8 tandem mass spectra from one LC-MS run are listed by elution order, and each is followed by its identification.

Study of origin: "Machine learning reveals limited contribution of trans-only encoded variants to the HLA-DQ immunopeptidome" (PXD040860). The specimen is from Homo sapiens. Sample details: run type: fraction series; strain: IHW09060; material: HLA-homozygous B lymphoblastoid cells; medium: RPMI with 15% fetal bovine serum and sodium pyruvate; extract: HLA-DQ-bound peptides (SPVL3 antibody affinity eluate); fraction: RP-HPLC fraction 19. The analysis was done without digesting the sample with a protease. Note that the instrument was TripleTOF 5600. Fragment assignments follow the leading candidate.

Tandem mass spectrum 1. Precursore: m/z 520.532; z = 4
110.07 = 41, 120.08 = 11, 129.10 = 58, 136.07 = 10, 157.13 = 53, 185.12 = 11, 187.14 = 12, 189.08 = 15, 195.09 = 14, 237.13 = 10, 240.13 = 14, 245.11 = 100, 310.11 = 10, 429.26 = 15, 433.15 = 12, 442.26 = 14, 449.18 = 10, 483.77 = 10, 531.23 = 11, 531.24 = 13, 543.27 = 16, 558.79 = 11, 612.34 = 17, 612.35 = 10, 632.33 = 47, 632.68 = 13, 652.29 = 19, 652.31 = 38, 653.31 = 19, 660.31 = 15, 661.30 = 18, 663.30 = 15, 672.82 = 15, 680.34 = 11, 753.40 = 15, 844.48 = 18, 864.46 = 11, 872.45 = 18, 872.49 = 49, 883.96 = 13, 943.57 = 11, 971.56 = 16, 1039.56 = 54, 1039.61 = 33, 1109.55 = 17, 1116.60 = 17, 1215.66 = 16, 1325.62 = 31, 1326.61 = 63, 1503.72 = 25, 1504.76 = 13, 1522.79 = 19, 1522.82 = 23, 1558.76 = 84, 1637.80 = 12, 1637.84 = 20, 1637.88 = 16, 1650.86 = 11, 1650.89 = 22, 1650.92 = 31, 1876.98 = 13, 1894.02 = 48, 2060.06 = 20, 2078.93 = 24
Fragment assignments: 245.11 (y2 +PE) | 632.33 (y6) | 1116.60 (y10) | 558.79 (y10²⁺) | 1215.66 (y11 +V) | 1637.84 (y15) | 883.96 (y16²⁺ +E) | 185.12 (b2 +AI) | 442.26 (b4 +KE) | 612.35 (b6 +LG) | 864.46 (b8 +DH) | 612.34 (b17³⁺) | 1876.98 (y17-H2O) | 157.13 (a2) | 310.11 (int(GDH)) | 110.07 (H immonium)
Best candidate: AIKELGDHVTNLRKMGAPE
Reliability: strong
Bond coverage: 8 of 18
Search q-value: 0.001
From protein: Ferritin heavy chain (FTH1, P02794)
Organism: Homo sapiens
Neutral mass: 2078.099 Da

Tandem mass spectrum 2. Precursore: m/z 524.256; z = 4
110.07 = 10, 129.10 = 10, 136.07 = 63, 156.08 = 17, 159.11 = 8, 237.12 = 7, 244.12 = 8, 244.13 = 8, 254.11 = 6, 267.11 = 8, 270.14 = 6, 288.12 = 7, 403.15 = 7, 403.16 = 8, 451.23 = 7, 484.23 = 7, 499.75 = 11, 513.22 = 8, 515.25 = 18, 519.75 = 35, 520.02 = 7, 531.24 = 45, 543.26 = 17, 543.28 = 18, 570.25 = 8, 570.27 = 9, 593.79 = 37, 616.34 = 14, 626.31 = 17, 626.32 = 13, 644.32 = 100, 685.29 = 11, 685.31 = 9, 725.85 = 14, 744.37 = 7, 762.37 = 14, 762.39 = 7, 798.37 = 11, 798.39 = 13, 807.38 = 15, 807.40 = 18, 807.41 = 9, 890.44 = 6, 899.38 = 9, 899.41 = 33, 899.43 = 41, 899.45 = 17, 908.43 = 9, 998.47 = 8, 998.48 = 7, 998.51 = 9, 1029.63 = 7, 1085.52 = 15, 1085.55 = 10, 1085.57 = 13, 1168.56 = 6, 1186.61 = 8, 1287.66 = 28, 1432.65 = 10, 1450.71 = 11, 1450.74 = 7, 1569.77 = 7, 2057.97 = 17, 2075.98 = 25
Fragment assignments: 156.08 (y1 +H) | 570.27 (y4 +REE) | 685.29 (y5 +D) | 798.37 (y6 +L) | 899.43 (y7 +T) | 998.48 (y8 +V) | 499.75 (y8²⁺) | 1085.52 (y9 +S) | 543.26 (y9²⁺) | 593.79 (y10²⁺ +T) | 1287.66 (y11 +T) | 1450.71 (y12 +Y) | 725.85 (y12²⁺) | 484.23 (y12³⁺) | 244.13 (b2 +KD) | 531.24 (b5 +TGE) | 644.32 (b6 +I) | 807.38 (b7 +Y) | 908.43 (b8 +T) | 267.11 (y2-H2O) | 1168.56 (y10-H2O) | 1432.65 (y12-H2O) | 513.22 (b5-H2O) | 626.32 (b6-H2O) | 890.44 (b8-H2O) | 616.34 (a6) | 519.75 (precursor-H2O⁴⁺) | 520.02 (precursor-NH3⁴⁺) | 288.12 (int(TGE)) | 403.15 (int(DTGE)) | 110.07 (H immonium) | 136.07 (Y immonium)
Best candidate: KDTGEIYTTSVTLDREEH
Reliability: very strong
Bond coverage: 12 of 17
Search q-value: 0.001
From protein: Desmoglein-2 (DSG2, Q14126)
Organism: Homo sapiens
Neutral mass: 2092.995 Da

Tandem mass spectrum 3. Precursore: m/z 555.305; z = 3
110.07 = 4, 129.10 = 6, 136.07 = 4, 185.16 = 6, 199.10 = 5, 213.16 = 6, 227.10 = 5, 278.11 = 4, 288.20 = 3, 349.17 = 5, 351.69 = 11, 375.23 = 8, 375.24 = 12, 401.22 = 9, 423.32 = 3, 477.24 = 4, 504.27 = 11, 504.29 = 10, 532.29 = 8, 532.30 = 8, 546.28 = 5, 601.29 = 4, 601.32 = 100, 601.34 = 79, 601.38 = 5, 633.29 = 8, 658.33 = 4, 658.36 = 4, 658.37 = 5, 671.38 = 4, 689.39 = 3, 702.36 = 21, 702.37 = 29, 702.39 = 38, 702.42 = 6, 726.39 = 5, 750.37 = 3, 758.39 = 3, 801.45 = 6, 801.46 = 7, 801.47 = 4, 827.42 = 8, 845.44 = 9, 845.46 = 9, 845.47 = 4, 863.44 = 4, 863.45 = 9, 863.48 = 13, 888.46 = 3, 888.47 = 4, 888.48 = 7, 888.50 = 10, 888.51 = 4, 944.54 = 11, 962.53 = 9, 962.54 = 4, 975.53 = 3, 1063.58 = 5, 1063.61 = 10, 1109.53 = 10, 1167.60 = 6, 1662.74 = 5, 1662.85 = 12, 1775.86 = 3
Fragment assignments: 288.20 (y2 +LR) | 375.24 (y3 +S) | 504.27 (y4 +E) | 601.34 (y5 +P) | 702.37 (y6 +T) | 351.69 (y6²⁺) | 801.45 (y7 +V) | 401.22 (y7²⁺) | 888.48 (y8 +S) | 975.53 (y9 +S) | 726.39 (y13²⁺) | 213.16 (b2 +IV) | 689.39 (b6) | 863.45 (b8 +SS) | 962.53 (b9 +V) | 1063.58 (b10 +T) | 532.29 (b10²⁺) | 671.38 (b6-H2O) | 758.39 (b7-H2O) | 845.46 (b8-H2O) | 944.54 (b9-H2O) | 185.16 (a2) | 477.24 (int(KYNA)) | 136.07 (Y immonium)
Best candidate: IVKYNASSVTPESLR
Reliability: very strong
Bond coverage: 9 of 14
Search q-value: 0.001
From protein: Copper-transporting ATPase 1 (ATP7A, Q04656)
Organism: Homo sapiens
Neutral mass: 1662.893 Da

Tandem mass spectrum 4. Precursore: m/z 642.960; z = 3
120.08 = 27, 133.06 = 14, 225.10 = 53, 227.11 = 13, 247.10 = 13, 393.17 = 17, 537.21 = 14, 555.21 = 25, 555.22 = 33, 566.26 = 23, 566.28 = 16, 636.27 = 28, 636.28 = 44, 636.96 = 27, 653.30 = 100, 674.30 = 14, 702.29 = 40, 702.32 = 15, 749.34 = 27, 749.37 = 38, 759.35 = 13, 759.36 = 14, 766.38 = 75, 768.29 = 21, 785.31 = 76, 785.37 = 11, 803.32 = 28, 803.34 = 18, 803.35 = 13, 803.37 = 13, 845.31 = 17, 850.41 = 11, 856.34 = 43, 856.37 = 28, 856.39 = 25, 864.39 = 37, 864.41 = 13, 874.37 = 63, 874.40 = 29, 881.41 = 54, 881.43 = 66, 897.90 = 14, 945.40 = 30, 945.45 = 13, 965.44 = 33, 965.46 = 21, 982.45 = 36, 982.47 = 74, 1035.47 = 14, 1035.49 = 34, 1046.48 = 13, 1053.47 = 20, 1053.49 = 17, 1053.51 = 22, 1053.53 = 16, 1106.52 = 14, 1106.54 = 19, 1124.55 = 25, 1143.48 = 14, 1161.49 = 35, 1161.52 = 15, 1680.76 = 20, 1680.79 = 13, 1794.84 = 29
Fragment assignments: 133.06 (y1 +N) | 247.10 (y2 +N) | 566.28 (y4 +RY) | 653.30 (y5 +S) | 766.38 (y6 +L) | 881.41 (y7 +D) | 982.45 (y8 +T) | 1053.49 (y9 +A) | 1124.55 (y10 +A) | 225.10 (b2 +SH) | 555.22 (b5 +SEN) | 702.29 (b6 +F) | 803.34 (b7 +T) | 874.37 (b8 +A) | 945.40 (b9 +A) | 1046.48 (b10 +T) | 1161.49 (b11 +D) | 759.35 (b14²⁺ +LSR) | 1680.76 (b15 +Y) | 1794.84 (b16 +N) | 897.90 (b16²⁺) | 636.28 (y5-NH3) | 749.37 (y6-NH3) | 864.39 (y7-NH3) | 965.44 (y8-NH3) | 1035.49 (y9-H2O) | 1106.52 (y10-H2O) | 537.21 (b5-H2O) | 785.31 (b7-H2O) | 393.17 (b7-H2O²⁺) | 856.37 (b8-H2O) | 1143.48 (b11-H2O) | 674.30 (a6) | 636.96 (precursor-H2O³⁺) | 120.08 (F immonium)
Best candidate: SHSENFTAATDLSRYNN
Reliability: very strong
Bond coverage: 13 of 16
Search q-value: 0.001
From protein: Tumor necrosis factor receptor superfamily member 19 (TNFRSF19, Q9NS68)
Organism: Homo sapiens
Neutral mass: 1925.858 Da

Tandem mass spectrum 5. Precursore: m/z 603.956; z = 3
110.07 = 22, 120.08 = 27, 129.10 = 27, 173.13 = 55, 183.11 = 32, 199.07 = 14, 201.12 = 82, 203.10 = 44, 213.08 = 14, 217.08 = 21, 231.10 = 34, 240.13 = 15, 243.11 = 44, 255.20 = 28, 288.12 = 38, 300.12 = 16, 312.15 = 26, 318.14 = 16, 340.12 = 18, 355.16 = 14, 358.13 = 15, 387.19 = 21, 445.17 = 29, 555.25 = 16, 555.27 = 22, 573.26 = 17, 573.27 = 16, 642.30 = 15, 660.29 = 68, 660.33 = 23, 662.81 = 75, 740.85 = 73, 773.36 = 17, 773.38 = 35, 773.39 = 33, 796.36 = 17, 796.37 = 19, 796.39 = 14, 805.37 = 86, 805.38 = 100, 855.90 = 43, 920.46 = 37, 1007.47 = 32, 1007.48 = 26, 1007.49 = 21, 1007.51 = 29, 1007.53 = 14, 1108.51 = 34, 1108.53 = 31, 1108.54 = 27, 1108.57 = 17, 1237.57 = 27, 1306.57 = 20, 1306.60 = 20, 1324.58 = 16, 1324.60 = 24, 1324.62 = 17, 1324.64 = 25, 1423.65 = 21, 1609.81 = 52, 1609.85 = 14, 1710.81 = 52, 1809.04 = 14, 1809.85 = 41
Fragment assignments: 243.11 (y2 +HS) | 358.13 (y3 +D) | 445.17 (y4 +S) | 573.26 (y5 +K) | 660.29 (y6 +S) | 773.38 (y7 +L) | 920.46 (y8 +F) | 1007.48 (y9 +S) | 1108.53 (y10 +T) | 1324.60 (y12 +SE) | 662.81 (y12²⁺) | 1423.65 (y13 +V) | 740.85 (y14²⁺ +G) | 805.37 (y15²⁺ +E) | 1710.81 (y16 +T) | 855.90 (y16²⁺) | 201.12 (b2 +VT) | 387.19 (b4 +EG) | 573.27 (b6 +VS) | 1237.57 (b12) | 340.12 (y3-H2O) | 555.25 (y5-H2O) | 642.30 (y6-H2O) | 1306.60 (y12-H2O) | 796.36 (y15-H2O²⁺) | 183.11 (b2-H2O) | 312.15 (b3-H2O) | 555.27 (b6-H2O) | 173.13 (a2) | 1809.85 (precursor) | 199.07 (int(SE-H2O)) | 203.10 (int(TE-CO)) | 213.08 (int(TE-H2O)) | 217.08 (int(SE)) | 231.10 (int(TE)) | 288.12 (int(TEG)) | 110.07 (H immonium) | 120.08 (F immonium)
Best candidate: VTEGVSETSFLSKSDHS
Reliability: very strong
Bond coverage: 15 of 16
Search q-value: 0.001
Neutral mass: 1808.846 Da

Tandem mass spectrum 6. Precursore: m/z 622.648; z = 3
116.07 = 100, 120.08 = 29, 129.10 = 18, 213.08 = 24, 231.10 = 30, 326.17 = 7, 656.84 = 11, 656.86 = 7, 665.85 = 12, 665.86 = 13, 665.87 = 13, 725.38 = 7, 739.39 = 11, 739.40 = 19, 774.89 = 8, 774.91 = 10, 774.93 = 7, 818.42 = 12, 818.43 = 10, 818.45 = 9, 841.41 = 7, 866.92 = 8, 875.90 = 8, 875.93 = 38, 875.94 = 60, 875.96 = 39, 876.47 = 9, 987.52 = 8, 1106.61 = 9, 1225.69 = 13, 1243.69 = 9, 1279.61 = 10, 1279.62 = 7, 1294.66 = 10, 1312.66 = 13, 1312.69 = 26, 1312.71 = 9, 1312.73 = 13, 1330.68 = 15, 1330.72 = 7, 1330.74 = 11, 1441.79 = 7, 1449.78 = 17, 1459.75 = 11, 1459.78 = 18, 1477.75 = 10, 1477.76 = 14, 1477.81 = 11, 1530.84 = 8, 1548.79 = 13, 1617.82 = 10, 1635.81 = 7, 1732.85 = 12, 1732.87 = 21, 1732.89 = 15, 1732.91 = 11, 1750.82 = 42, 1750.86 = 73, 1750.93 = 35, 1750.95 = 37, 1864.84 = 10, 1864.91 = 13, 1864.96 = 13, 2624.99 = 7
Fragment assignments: 116.07 (y1 +P) | 231.10 (b2 +ET) | 1243.69 (b11) | 1330.68 (b12 +S) | 665.85 (b12²⁺) | 1477.76 (b13 +F) | 739.39 (b13²⁺) | 1548.79 (b14 +A) | 774.91 (b14²⁺) | 1635.81 (b15 +S) | 818.42 (b15²⁺) | 1750.86 (b16 +D) | 875.93 (b16²⁺) | 213.08 (b2-H2O) | 326.17 (b3-H2O) | 1225.69 (b11-H2O) | 1312.69 (b12-H2O) | 656.84 (b12-H2O²⁺) | 1459.75 (b13-H2O) | 1530.84 (b14-H2O) | 1617.82 (b15-H2O) | 1732.85 (b16-H2O) | 866.92 (b16-H2O²⁺) | 1449.78 (a13) | 120.08 (F immonium)
Best candidate: ETIKNVRTATESFASDP
Reliability: strong
Bond coverage: 7 of 16
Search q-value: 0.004
From protein: Pyruvate kinase PKM (PKM, P14618)
Organism: Homo sapiens
Neutral mass: 1864.922 Da

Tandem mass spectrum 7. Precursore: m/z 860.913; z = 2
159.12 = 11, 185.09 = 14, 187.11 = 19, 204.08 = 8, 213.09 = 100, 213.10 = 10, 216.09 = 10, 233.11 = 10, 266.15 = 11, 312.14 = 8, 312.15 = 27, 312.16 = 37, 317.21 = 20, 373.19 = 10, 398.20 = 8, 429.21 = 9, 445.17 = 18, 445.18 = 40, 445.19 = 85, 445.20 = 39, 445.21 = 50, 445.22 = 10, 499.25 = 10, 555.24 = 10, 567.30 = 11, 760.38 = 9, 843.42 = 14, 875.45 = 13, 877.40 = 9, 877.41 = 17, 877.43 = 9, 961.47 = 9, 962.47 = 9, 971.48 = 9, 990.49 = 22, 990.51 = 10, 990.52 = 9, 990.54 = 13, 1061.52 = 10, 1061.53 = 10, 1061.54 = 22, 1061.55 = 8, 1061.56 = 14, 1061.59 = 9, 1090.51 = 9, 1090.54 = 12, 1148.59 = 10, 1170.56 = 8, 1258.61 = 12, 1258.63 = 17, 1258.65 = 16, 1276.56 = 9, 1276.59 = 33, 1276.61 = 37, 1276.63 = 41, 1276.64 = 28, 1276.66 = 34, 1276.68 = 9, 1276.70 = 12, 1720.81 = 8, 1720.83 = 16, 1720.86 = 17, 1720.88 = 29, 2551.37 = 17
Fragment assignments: 233.11 (y2 +VD) | 445.19 (y4 +PD) | 187.11 (b2 +SV) | 877.41 (b9) | 990.49 (b10 +L) | 1061.53 (b11 +A) | 1148.59 (b12 +S) | 1276.63 (b13 +Q) | 555.24 (y5-H2O) | 398.20 (b5-H2O) | 499.25 (b6-H2O) | 1258.61 (b13-H2O) | 159.12 (a2) | 1720.81 (precursor) | 312.16 (int(PDV))
Best candidate: SVTGATCKELASQPDVD
Reliability: strong
Bond coverage: 7 of 16
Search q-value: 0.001
From protein: Triosephosphate isomerase (TPI1, P60174)
Organism: Homo sapiens
Neutral mass: 1719.811 Da

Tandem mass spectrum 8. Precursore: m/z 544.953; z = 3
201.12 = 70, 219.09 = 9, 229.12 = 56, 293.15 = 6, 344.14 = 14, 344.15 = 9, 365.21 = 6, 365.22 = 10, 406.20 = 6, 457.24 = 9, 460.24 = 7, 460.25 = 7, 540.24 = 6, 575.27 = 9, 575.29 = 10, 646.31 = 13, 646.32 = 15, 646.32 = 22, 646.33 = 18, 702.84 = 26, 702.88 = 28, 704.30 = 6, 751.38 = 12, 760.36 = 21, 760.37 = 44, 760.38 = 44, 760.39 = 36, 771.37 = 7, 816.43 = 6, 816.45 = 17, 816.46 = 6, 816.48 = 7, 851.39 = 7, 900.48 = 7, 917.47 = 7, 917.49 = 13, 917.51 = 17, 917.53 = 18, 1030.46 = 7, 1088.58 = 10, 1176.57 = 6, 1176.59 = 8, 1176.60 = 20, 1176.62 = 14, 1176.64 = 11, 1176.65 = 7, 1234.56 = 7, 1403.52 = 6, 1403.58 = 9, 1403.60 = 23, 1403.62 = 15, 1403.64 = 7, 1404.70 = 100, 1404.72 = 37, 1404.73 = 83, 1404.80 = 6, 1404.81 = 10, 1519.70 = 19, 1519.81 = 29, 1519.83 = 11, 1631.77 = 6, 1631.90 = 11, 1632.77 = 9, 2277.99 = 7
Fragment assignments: 460.25 (y4) | 575.29 (y5 +D) | 816.46 (y7 +IK) | 917.51 (y8 +T) | 1176.60 (y10 +MQ) | 646.32 (y11²⁺ +D) | 1404.72 (y12 +L) | 760.38 (y13²⁺ +D) | 229.12 (b2 +LD) | 457.24 (b4 +LD) | 900.48 (y8-NH3) | 751.38 (y13-H2O²⁺) | 201.12 (a2)
Best candidate: LDLDMQTIKDNQAK
Reliability: very strong
Bond coverage: 8 of 13
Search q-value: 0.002
From protein: Cholesterol transporter ABCA5 (ABCA5, Q8WWZ7)
Organism: Homo sapiens
Neutral mass: 1631.837 Da